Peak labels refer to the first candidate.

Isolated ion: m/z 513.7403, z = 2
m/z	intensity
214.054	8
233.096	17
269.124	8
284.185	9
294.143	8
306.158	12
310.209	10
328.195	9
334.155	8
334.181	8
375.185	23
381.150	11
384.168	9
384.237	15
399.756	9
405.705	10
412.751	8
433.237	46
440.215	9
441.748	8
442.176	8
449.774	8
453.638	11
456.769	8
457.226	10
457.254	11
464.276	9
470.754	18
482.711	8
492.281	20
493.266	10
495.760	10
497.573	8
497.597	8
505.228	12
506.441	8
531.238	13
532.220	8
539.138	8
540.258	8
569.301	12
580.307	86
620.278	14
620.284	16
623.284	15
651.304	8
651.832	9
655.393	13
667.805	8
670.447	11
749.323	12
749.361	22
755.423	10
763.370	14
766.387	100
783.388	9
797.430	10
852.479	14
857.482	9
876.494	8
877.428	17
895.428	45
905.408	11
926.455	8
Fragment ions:
mz,ion
433.24,y4
580.31,y5 +F
766.39,y6 +W
895.43,y7 +E
328.20,y3-H2O
749.36,y6-NH3
375.19,y6-NH3++
877.43,y7-H2O
233.10,a2
505.23,parent-NH3++
Hits: {"MEWFSQAK": "near certain"}
Modifications: none; Matched intensity: 40%; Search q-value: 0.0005; Precursor neutral mass: 1025.466 Da

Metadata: Sample: Phocaeicola dorei CL02T00C15. Conditions of this sample: strain: CL02T00C15; medium: SAB+ broth. Proteolytic enzyme: trypsin. Source instrument: timsTOF Pro.